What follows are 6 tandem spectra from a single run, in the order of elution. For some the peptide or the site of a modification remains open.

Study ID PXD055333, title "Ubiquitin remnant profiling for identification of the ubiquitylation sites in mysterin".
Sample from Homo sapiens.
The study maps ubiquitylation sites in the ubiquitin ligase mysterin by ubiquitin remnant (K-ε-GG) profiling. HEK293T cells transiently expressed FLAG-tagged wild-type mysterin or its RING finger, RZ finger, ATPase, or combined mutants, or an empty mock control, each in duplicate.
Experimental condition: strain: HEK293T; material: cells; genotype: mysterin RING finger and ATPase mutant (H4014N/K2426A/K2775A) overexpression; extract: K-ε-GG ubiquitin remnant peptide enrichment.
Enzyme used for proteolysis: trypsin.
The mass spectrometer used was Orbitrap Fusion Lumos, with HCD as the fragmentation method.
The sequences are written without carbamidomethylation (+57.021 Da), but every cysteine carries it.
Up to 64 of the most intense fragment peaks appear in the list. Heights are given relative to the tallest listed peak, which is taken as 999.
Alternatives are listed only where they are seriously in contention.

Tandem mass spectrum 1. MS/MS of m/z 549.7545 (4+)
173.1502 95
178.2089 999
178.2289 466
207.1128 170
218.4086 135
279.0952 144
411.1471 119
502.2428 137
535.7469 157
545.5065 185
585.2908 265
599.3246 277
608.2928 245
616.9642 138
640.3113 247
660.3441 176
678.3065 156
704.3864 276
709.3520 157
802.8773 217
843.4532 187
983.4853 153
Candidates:
1. YDAK[GG]CTKPDCPFTHVSR (0.65)
2. YDAKCTK[GG]PDCPFTHVSR (0.25)
Peaks accounted for, assuming the first: 599.32 -> y5, 843.45 -> y7, 502.24 -> y8(2+), 608.29 -> y10(2+), 802.88 -> y13(2+), 678.31 -> y16(3+), 279.10 -> b2, 545.51 -> precursor-NH3(4+)

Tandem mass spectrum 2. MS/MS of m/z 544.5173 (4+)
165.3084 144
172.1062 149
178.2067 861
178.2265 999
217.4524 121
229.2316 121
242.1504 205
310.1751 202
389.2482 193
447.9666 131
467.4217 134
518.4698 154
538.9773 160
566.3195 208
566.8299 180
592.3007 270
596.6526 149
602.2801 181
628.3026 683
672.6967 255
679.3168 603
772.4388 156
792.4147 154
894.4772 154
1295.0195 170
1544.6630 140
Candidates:
1. IHNAENIQPGEQK[GG]YEYK (0.90)
Formula: C95H143N27O32 | Share of listed intensity explained: 27% | Backbone bonds with an ion: 5 of 16 | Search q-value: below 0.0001
Peaks accounted for: 310.18 -> y2, 602.28 -> y4, 628.30 -> y9(2+), 679.32 -> b6, 792.41 -> b7

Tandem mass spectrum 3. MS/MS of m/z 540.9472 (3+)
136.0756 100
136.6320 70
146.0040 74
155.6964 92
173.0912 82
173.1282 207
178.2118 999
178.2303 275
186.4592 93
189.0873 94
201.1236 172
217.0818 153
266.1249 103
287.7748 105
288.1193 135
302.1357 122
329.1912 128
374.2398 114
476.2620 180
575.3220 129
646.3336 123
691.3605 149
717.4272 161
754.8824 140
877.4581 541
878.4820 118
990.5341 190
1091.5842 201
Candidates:
1. ISEAETLCTK[GG]NLK (0.90)
2. ISEAETLCTKNLK[GG] (0.10)
Formula: C67H117N19O25S | Share of listed intensity explained: 39% | Backbone bonds with an ion: 7 of 12 | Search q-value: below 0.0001
Peaks accounted for, assuming the first: 374.24 -> y3, 717.43 -> y5, 877.46 -> y6, 990.53 -> y7, 1091.58 -> y8, 646.33 -> y10(2+), 201.12 -> b2, 173.13 -> a2, 288.12 -> internal SEA, 302.14 -> internal AET

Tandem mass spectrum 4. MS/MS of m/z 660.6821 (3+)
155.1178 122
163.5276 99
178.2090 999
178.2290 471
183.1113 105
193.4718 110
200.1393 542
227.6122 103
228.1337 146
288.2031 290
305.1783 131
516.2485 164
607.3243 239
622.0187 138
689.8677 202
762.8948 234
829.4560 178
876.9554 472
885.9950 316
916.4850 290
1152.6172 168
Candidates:
1. NILDFPQHVSPSK[GG]DIR (0.90)
Formula: C87H138N26O27 | Share of listed intensity explained: 42% | Backbone bonds with an ion: 6 of 15 | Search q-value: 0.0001
Peaks accounted for: 288.20 -> y2, 829.46 -> y6, 916.49 -> y7, 1152.62 -> y9, 762.89 -> y12(2+), 876.96 -> y14(2+), 228.13 -> b2, 200.14 -> a2

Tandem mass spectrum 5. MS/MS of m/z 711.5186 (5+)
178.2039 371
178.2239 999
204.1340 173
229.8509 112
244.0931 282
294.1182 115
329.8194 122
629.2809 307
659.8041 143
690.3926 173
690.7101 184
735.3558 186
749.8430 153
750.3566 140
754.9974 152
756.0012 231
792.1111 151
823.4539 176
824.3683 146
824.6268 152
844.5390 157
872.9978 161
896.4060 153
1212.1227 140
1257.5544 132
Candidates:
1. DQEEGVMEK[GG]LQNGDLDHMIPQHCSSELDGK (0.60)
Peaks accounted for: 204.13 -> y2, 735.36 -> y7, 1257.55 -> y11, 629.28 -> y11(2+), 244.09 -> b2

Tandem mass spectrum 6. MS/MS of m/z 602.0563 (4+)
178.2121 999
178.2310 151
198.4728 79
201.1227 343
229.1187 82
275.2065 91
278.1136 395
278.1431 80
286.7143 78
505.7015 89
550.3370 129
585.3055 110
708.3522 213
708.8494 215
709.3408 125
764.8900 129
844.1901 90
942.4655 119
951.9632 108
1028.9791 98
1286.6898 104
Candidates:
1. YNILGTNTIMDK[GG]M[Oxidation]MVAGFKK (0.45)
2. YNILGTNTIMDK[GG]MM[Oxidation]VAGFKK (0.40)
3. YNILGTNTIM[Oxidation]DK[GG]MMVAGFKK (0.05)
Peaks accounted for, assuming the first: 275.21 -> y2, 550.34 -> y5, 585.31 -> y9(2+), 708.35 -> y11(2+), 764.89 -> y12(2+), 278.11 -> b2, 942.47 -> y16-H2O(2+), 708.85 -> y11(2+) M+1